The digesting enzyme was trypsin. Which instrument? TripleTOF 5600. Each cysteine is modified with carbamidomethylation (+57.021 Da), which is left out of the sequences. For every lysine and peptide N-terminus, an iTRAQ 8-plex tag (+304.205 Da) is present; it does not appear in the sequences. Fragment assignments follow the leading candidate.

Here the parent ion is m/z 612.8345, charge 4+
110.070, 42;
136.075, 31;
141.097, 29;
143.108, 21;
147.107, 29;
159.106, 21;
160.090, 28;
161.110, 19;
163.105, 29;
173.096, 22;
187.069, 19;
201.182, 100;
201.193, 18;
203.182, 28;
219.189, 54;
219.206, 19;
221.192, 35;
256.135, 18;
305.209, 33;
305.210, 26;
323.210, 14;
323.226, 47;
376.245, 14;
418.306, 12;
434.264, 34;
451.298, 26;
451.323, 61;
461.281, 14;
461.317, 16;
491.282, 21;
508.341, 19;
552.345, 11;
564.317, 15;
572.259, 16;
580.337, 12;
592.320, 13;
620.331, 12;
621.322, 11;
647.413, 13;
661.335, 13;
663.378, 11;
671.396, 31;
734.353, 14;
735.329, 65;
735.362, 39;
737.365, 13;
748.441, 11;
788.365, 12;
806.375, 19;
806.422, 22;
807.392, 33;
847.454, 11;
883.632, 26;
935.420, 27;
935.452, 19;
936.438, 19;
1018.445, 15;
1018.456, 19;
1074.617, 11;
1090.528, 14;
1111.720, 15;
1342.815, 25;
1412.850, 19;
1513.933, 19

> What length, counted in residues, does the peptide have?
14 residues in total.

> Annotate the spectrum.
y(1) 451.323
b(4) 735.362
b(1) 434.264
b(6) 935.420
y(2) 883.632
b(2) 491.282
b(5) 806.375
y(8) 1513.933
b(7)-18 1018.456
y(7) 1412.850
y(4) 1111.720
a(3) 592.320
b(5)-18 788.365
b(3) 620.331
y(8)-18^2 748.441

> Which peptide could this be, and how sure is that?
EGEDAETATEEVKK [99%]

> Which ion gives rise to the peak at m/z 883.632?
Ion: y(2). m/z: 883.632. Corresponds to the last 2 residues (KK), charge 1+.

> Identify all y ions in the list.
y1, y2, y4, y7 and y8.

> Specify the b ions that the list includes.
b1, b2, b3, b4, b5 and b6.

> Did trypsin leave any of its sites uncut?
The missed-cleavage count is 1, with no cut after K13.